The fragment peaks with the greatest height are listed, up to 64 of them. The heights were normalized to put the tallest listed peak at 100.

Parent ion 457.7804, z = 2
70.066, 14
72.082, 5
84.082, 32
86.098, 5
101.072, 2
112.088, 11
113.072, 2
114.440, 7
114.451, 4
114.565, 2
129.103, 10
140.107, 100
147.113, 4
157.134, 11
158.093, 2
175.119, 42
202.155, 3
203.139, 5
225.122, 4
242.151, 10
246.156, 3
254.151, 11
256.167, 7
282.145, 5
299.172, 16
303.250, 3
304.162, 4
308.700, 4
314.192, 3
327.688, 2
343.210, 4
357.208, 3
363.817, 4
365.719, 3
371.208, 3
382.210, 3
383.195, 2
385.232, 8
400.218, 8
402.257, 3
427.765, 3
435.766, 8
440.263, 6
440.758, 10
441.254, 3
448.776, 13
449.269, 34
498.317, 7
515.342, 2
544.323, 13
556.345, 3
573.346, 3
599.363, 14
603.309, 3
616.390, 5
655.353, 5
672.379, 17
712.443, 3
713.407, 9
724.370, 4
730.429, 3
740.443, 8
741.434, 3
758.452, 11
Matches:
1. K[Propionyl]NTLARR (75%)
2. [Propionyl]-KNTLARR (15%)
Protein: Large ribosomal subunit protein eL19 (RPL19, P84098); Location: 65-71; Precursor neutral mass: 913.546 Da
Peaks accounted for under the best match:
175.119,y1
449.269,p-NH3²⁺
299.172,b2
599.363,y5-NH3
448.776,p-H2O²⁺
112.088,imm R-NH3
157.134,a1
713.407,y6-NH3
400.218,b3
385.232,y3-NH3
740.443,b6
498.317,y4-NH3
86.098,imm L/I
616.390,y5
282.145,b2-NH3
308.700,y5²⁺
314.192,y2-NH3
365.719,y6²⁺
730.429,y6
402.257,y3
712.443,a6
357.208,y6-NH3²⁺
382.210,b3-H2O
158.093,y1-NH3
515.342,y4
383.195,b3-NH3

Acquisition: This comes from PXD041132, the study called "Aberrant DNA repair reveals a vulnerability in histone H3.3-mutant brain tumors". The sample was taken from Homo sapiens. Sample conditions: strain: U2OS; material: cells (histone gel bands from total extract). Proteolysis: trypsin. Precursors were fragmented using HCD; instrument: Q Exactive HF.